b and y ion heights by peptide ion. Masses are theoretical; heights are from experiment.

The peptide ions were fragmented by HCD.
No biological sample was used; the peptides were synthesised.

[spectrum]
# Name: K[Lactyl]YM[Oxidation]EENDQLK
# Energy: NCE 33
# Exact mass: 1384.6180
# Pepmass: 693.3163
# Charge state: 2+
1022.446, 100 y8
147.113, 71 y1
875.411, 69 y7
1185.509, 47 y9
746.368, 45 y6
364.187, 40 b2
260.197, 29 y2
617.325, 26 y5
511.222, 23 b3
388.255, 17 y3
503.282, 15 y4
640.265, 9 b4
883.350, 5 b6
511.727, 5 y8 2+

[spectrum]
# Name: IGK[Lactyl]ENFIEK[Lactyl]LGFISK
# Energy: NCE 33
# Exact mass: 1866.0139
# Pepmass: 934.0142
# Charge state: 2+
551.319, 100 y5
371.229, 99 b3
993.562, 98 y8
1106.646, 86 y9
234.145, 78 y2
664.403, 64 y6
1367.757, 62 y11
864.519, 50 y7
1253.714, 45 y10
1496.800, 45 y12
347.229, 36 y3
500.271, 36 b4
494.297, 23 y4
761.383, 21 b6
147.113, 19 y1
614.314, 15 b5
1003.509, 14 b8
171.113, 12 b2
1203.626, 9 b9
602.316, 7 b9 2+
874.467, 6 b7
1753.937, 5 y14
817.445, 5 b13 2+
1373.731, 3 b11
1316.710, 3 b10
1696.916, 3 y13

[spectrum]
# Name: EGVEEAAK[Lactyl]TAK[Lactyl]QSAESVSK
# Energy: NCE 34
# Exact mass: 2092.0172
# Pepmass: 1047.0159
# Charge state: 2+
1207.616, 100 y11
234.145, 83 y2
1035.532, 80 y9
707.357, 77 y7
187.071, 71 b2
1106.569, 69 y10
835.416, 62 y8
1407.733, 58 y12
147.113, 58 y1
549.288, 47 y5
420.245, 47 y4
1478.770, 41 y13
686.299, 28 b7

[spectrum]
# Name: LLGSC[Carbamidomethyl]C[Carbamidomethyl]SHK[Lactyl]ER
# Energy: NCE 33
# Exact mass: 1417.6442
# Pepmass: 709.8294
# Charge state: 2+
728.369, 100 y5
227.175, 94 b2
504.278, 77 y3
641.337, 68 y4
175.119, 64 y1
304.162, 52 y2
284.197, 27 b3

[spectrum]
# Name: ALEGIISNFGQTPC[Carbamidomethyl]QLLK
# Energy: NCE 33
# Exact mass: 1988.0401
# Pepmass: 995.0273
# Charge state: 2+
758.423, 100 y6
371.193, 71 b4
1392.694, 59 y12
1044.551, 47 y9
185.128, 43 b2
484.277, 37 b5
859.471, 35 y7
1505.778, 32 y13
1191.619, 28 y10
1305.662, 21 y11
147.113, 17 y1
373.281, 12 y3
260.197, 11 y2
501.340, 9 y4
314.171, 7 b3
661.370, 6 y5
987.529, 5 y8
597.361, 4 b6
945.504, 3 b9
684.393, 2 b7

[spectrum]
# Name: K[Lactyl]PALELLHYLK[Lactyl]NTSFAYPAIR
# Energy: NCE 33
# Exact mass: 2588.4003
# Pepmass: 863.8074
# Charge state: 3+
1139.584, 100 y10
924.494, 89 y8
456.293, 85 y4
369.213, 71 b3
690.393, 60 y6
487.787, 60 b8 2+
1025.542, 58 y9
837.462, 57 y7
1339.700, 57 y11
1452.785, 53 y12
619.356, 41 y5
1615.848, 41 y13
569.319, 37 b9 2+
1250.714, 37 b10
298.176, 33 b2
175.119, 31 y1
876.957, 25 y14 2+
1195.149, 25 y20 2+
974.567, 21 b8
1137.630, 20 b9
1146.623, 19 y19 2+
725.919, 18 b11 2+
1752.907, 18 y14
724.424, 17 b6
625.861, 14 b10 2+
482.297, 14 b4
782.940, 12 b12 2+
1111.104, 10 y18 2+
611.340, 10 b5
1054.562, 8 y17 2+
1450.830, 6 b11
288.203, 6 y2
833.464, 5 b13 2+
1865.991, 4 y15
990.041, 4 y16 2+
670.354, 3 y11 2+
950.514, 3 b15 2+
359.240, 2 y3

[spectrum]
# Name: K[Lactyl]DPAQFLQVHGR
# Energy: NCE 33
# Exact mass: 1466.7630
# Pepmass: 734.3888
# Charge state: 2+
1152.627, 100 y10
576.817, 74 y10 2+
856.479, 74 y7
984.537, 52 y8
709.410, 43 y6
596.326, 40 y5
369.199, 40 y3
316.150, 35 b2
175.119, 34 y1
1055.574, 27 y9
232.140, 27 y2
468.268, 26 y4
528.291, 10 y9 2+
1267.654, 10 y11
634.331, 10 y11 2+
759.367, 7 b6
413.203, 6 b3
492.772, 6 y8 2+
612.299, 6 b5
872.451, 4 b7

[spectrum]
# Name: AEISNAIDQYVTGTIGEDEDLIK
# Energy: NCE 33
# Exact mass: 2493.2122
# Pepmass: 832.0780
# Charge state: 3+
918.441, 100 y8
201.087, 35 b2
1290.642, 34 y12
1189.595, 23 y11
586.283, 23 b6
1031.526, 21 y9
861.420, 15 y7
1105.516, 14 b10
732.377, 13 y6
942.453, 12 b9
617.350, 11 y5
147.113, 11 y1
314.171, 10 b3
1132.573, 9 y10
373.281, 9 y3
260.197, 8 y2
488.308, 8 y4
699.367, 6 b7
187.144, 6 y3 2+
1389.711, 5 y13
814.394, 5 b8
515.246, 5 b5
401.203, 4 b4
1204.584, 4 b11
1552.774, 2 y14
516.266, 2 y9 2+
1305.632, 1 b12
1795.860, 1 y16

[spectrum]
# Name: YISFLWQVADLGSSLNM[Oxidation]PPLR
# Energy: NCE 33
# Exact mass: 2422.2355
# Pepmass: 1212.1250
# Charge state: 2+
175.119, 100 y1
288.203, 51 y2
482.309, 42 y4
1386.705, 31 y13
1030.535, 26 y9
1030.535, 26 y18 2+
364.187, 20 b3
277.155, 19 b2
1087.556, 14 y10
629.344, 12 y5
1315.667, 11 y12

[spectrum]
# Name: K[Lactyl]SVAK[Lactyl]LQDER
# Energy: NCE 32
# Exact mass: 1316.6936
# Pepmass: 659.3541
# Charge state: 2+
931.484, 100 y7
660.331, 99 y5
1030.553, 60 y8
304.162, 54 y2
860.447, 53 y6
387.224, 49 b3
1117.585, 49 y9
288.155, 40 b2
547.247, 34 y4
175.119, 19 y1
458.261, 17 b4
419.188, 15 y3
658.377, 9 b5
430.727, 3 y6 2+
515.780, 3 y8 2+
559.296, 3 y9 2+
466.246, 2 y7 2+
771.461, 2 b6
1014.547, 1 b8
507.777, 1 b8 2+
572.298, 1 b9 2+